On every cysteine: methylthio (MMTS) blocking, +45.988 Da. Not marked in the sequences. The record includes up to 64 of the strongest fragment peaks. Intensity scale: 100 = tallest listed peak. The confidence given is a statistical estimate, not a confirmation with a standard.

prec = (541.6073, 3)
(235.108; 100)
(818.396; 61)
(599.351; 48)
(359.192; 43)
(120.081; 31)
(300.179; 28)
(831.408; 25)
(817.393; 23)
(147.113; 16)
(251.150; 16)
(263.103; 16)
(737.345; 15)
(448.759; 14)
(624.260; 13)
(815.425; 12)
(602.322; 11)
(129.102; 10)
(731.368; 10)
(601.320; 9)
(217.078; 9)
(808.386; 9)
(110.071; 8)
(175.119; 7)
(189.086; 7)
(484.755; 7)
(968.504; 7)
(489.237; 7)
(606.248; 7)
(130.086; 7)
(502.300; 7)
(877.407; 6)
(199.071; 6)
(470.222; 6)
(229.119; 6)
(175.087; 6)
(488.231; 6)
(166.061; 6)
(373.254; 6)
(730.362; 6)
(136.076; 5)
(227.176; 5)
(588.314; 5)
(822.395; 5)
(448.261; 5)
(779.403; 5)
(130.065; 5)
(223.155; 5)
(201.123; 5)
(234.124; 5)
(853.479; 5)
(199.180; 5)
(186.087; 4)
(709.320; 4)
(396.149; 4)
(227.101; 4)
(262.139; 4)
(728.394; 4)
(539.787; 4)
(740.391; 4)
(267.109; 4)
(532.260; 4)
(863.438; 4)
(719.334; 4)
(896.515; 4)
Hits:
1) EHELDLASEPEVVR (confidence 99%)
Modified residues: none | Molecular formula: C69H111N19O26 | Bonds covered: 10 of 13 | Residues whose order the peaks leave open: E1-H2, L4-D5
Peak labels:
599.351: y5
300.179: y5++
737.345: b6
624.260: b5
815.425: y7
808.386: b7
110.071: Imm-H
175.119: y1
606.248: b5-H2O
502.300: y4
877.407: b8-H2O
373.254: y3
396.149: b3
728.394: y6
267.109: b2
719.334: b6-H2O

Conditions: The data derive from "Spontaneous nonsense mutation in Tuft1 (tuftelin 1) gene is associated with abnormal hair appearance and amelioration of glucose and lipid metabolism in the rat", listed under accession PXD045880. Origin (species): Rattus norvegicus. Sample conditions: strain: BXH6 recombinant inbred; material: liver; genotype: wild type. Enzyme used for proteolysis: trypsin. Fragmentation was carried out by HCD, with Orbitrap Exploris 480 as the instrument.